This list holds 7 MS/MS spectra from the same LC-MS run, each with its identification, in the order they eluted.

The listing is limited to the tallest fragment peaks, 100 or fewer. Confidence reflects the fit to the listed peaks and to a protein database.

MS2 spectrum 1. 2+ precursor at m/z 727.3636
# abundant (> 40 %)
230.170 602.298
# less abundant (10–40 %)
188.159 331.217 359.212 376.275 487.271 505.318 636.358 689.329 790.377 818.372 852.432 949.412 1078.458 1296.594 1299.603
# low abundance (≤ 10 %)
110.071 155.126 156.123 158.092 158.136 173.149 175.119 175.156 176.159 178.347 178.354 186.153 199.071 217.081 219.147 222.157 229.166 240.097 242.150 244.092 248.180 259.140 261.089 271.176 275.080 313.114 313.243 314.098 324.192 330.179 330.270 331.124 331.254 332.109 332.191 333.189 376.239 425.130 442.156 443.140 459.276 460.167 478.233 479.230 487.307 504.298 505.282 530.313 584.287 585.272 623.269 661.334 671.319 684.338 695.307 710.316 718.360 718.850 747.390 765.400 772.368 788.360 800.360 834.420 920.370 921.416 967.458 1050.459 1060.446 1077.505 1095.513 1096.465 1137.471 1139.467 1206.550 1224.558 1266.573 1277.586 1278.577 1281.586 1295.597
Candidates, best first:
* [+229.1629]-EQDSEMEK[+229.1629]	confident, 99%
Labelled peaks: 376.275 is y1, 505.318 is y2, 636.358 is y3, 765.400 is y4, 852.432 is y5, 967.458 is y6, 1095.513 is y7, 359.212 is b1, 487.271 is b2, 602.298 is b3, 689.329 is b4, 818.372 is b5, 949.412 is b6, 1078.458 is b7, 487.307 is y2-18, 747.390 is y4-18, 834.420 is y5-18, 1077.505 is y7-18, 584.287 is b3-18, 585.272 is b3-17, 671.319 is b4-18, 800.360 is b5-18, 1060.446 is b7-18, 331.217 is a1, 459.276 is a2, 661.334 is a4, 790.377 is a5, 921.416 is a6, 1050.459 is a7, 718.360 is precursor-18^2, 718.850 is precursor-17^2, 199.071 is internal SE-18, 217.081 is internal SE, 244.092 is internal QD, 261.089 is internal EM, 313.114 is internal QDS-18, 314.098 is internal DSE-18, 331.124 is internal QDS, 332.109 is internal DSE, 460.167 is internal QDSE, 230.170 is cleaved tag

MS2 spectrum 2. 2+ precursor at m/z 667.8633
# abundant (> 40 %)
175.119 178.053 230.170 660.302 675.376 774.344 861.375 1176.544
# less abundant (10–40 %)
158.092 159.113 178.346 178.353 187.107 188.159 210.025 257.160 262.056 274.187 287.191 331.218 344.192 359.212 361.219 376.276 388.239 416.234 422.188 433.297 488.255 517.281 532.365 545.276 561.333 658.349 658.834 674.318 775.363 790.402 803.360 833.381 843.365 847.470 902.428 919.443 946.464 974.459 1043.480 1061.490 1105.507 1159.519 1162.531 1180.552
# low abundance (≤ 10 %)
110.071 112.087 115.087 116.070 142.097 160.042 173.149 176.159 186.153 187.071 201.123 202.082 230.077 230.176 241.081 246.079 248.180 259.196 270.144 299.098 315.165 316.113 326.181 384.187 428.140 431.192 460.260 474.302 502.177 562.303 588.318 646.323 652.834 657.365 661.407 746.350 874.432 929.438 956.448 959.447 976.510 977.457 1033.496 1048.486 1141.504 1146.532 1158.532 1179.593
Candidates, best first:
* [+229.1629]-EEGEEVGK[+229.1629]	probable, 90%
Labelled peaks: 376.276 is y1, 433.297 is y2, 532.365 is y3, 661.407 is y4, 847.470 is y6, 976.510 is y7, 359.212 is b1, 488.255 is b2, 545.276 is b3, 674.318 is b4, 803.360 is b5, 902.428 is b6, 959.447 is b7, 331.218 is a1, 460.260 is a2, 517.281 is a3, 646.323 is a4, 775.363 is a5, 874.432 is a6, 230.170 is cleaved tag
Probable co-eluting peptide: [+229.1629]-GEEDNSLSVR (2+), giving 175.119 is y1, 274.187 is y2, 361.219 is y3, 416.234 is b2, 474.302 is y4, 561.333 is y5, 660.302 is b4, 675.376 is y6, 774.344 is b5, 790.402 is y7, 861.375 is b6, 919.443 is y8, 974.459 is b7, 1048.486 is y9, 1061.490 is b8

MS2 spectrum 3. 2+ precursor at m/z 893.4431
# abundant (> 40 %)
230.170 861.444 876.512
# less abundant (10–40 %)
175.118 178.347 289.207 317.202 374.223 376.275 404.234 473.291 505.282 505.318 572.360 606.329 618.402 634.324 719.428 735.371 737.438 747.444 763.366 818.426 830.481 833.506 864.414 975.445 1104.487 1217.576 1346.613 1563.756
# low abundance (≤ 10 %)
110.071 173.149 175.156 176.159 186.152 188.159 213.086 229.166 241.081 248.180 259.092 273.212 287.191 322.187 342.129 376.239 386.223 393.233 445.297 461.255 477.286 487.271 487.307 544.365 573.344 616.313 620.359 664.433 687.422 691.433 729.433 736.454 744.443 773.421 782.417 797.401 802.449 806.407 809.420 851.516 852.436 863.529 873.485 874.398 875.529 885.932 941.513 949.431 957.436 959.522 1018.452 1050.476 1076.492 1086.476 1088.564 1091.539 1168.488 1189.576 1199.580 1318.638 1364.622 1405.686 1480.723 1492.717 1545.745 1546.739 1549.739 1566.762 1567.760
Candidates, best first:
* [+229.1629]-SSTEEEM[+15.9949]EIEK[+229.1629]	confident, 99%
Labelled peaks: 376.275 is y1, 505.318 is y2, 618.402 is y3, 747.444 is y4, 317.202 is b1, 404.234 is b2, 505.282 is b3, 634.324 is b4, 763.366 is b5, 1168.488 is b8, 487.307 is y2-18, 729.433 is y4-18, 830.481 is y5-64, 959.522 is y6-64, 1088.564 is y7-64, 1405.686 is y10-64, 386.223 is b2-18, 487.271 is b3-18, 616.313 is b4-18, 874.398 is b6-18, 975.445 is b7-64, 1104.487 is b8-64, 1217.576 is b9-64, 1346.613 is b10-64, 289.207 is a1, 376.239 is a2, 477.286 is a3, 606.329 is a4, 735.371 is a5, 861.444 is precursor-64^2, 230.170 is cleaved tag

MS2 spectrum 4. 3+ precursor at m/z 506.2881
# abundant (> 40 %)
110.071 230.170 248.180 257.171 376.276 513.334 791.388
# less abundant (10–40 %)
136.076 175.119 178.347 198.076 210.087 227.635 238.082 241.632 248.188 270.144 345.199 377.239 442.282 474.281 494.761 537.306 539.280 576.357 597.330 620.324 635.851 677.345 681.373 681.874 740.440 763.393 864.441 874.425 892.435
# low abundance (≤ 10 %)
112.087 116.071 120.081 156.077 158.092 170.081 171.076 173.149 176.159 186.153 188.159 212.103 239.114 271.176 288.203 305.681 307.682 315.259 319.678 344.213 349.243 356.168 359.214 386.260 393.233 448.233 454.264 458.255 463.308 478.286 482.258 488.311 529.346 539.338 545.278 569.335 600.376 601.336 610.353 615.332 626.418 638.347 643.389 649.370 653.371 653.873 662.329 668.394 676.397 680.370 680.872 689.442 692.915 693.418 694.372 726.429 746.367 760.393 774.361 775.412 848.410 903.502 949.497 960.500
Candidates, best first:
* [+229.1629]-NNRYPNLQLR	probable, 90%
Labelled peaks: 175.119 is y1, 288.203 is y2, 529.346 is y4, 643.389 is y5, 740.440 is y6, 903.502 is y7, 344.213 is b1, 458.255 is b2, 307.682 is b3^2, 494.761 is b6^2, 615.332 is b8^2, 158.092 is y1-17, 271.176 is y2-17, 597.330 is b3-17, 760.393 is b4-17, 112.087 is R-17 immonium, 136.076 is Y immonium, 230.170 is cleaved tag

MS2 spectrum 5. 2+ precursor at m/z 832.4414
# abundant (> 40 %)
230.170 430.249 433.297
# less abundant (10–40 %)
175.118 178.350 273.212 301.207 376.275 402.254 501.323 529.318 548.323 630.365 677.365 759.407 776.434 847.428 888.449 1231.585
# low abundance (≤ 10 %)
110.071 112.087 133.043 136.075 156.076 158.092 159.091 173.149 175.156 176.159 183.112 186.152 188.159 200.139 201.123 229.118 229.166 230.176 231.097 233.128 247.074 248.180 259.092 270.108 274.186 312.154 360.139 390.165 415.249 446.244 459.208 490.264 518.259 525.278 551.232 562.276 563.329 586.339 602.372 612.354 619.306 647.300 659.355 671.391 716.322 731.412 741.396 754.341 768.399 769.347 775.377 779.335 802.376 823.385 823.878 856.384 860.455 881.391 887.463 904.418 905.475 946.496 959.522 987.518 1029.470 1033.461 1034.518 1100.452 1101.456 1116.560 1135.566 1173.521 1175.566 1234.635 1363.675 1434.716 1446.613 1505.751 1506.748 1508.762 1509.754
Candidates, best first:
* [+229.1629]-AEVTEEVEDGK[+229.1629]	confident, 99%
Labelled peaks: 376.275 is y1, 433.297 is y2, 548.323 is y3, 677.365 is y4, 776.434 is y5, 905.475 is y6, 1034.518 is y7, 1135.566 is y8, 1234.635 is y9, 1363.675 is y10, 301.207 is b1, 430.249 is b2, 529.318 is b3, 630.365 is b4, 759.407 is b5, 888.449 is b6, 987.518 is b7, 1116.560 is b8, 1231.585 is b9, 659.355 is y4-18, 887.463 is y6-18, 612.354 is b4-18, 741.396 is b5-18, 273.212 is a1, 402.254 is a2, 501.323 is a3, 602.372 is a4, 731.412 is a5, 860.455 is a6, 959.522 is a7, 183.112 is internal VT-18, 201.123 is internal VT, 229.118 is internal EV, 231.097 is internal TE, 259.092 is internal EE, 360.139 is internal TEE, 459.208 is internal EVTE, 230.170 is cleaved tag

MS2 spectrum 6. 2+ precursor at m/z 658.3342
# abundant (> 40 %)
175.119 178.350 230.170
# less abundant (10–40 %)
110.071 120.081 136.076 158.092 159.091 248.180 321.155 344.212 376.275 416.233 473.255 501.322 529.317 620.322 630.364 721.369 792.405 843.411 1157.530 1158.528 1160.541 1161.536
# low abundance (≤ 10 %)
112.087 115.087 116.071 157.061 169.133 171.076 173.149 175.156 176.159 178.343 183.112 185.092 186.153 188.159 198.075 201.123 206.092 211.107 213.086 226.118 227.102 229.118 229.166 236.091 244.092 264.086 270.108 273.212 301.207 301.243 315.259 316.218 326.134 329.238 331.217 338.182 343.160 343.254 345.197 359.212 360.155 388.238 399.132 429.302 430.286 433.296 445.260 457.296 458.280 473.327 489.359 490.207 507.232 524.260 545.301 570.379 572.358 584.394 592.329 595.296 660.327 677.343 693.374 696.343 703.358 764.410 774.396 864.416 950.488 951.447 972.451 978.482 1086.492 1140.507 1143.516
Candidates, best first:
* [+229.1629]-NEFTAWYR	confident, 99%
Labelled peaks: 175.119 is y1, 338.182 is y2, 524.260 is y3, 595.296 is y4, 696.343 is y5, 843.411 is y6, 972.451 is y7, 344.212 is b1, 473.255 is b2, 620.322 is b3, 721.369 is b4, 792.405 is b5, 978.482 is b6, 158.092 is y1-17, 321.155 is y2-17, 507.232 is y3-17, 703.358 is b4-18, 774.396 is b5-18, 316.218 is a1, 445.260 is a2, 592.329 is a3, 693.374 is a4, 764.410 is a5, 950.488 is a6, 112.087 is R-17 immonium, 120.081 is F immonium, 136.076 is Y immonium, 159.091 is W immonium, 230.170 is cleaved tag

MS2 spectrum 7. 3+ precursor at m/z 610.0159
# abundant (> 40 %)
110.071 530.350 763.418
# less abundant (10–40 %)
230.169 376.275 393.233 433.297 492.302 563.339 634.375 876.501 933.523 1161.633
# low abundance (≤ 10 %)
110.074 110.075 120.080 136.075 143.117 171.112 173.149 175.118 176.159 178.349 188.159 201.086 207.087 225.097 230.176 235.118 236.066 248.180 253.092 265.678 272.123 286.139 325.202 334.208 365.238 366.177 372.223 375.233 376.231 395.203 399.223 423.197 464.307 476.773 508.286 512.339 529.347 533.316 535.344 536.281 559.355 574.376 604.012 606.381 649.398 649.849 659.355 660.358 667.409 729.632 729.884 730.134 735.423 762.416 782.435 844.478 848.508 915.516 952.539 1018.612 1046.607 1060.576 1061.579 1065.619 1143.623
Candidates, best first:
* [+229.1629]-YVAAELGLDHPGK[+229.1629]	confident, 99%
Labelled peaks: 376.275 is y1, 433.297 is y2, 530.350 is y3, 265.678 is y3^2, 667.409 is y4, 334.208 is y4^2, 782.435 is y5, 952.539 is y7, 476.773 is y7^2, 1065.619 is y8, 533.316 is y8^2, 393.233 is b1, 492.302 is b2, 563.339 is b3, 634.375 is b4, 763.418 is b5, 876.501 is b6, 933.523 is b7, 1046.607 is b8, 1161.633 is b9, 649.849 is b10^2, 512.339 is y3-18, 649.398 is y4-18, 660.358 is y11-17^2, 915.516 is b7-18, 1143.623 is b9-18, 365.238 is a1, 464.307 is a2, 535.344 is a3, 606.381 is a4, 735.423 is a5, 848.508 is a6, 1018.612 is a8, 604.012 is precursor-18^3, 143.117 is internal VA-28, 171.112 is internal VA, 201.086 is internal AE, 225.097 is internal DH-28, 235.118 is internal HP, 253.092 is internal DH, 272.123 is internal AAE, 286.139 is internal GLD, 366.177 is internal LDH, 399.223 is internal LGLD, 423.197 is internal GLDH, 110.071 is H immonium, 136.075 is Y immonium, 230.169 is cleaved tag

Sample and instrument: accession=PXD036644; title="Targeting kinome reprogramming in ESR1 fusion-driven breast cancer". Organisms in this study: Homo sapiens and Mus musculus. Conditions of this sample: material: patient-derived xenograft tumor; clinical group: ER-positive breast cancer; fraction: 04. The sample was digested using trypsin. Run on LTQ Orbitrap, fragmented with HCD.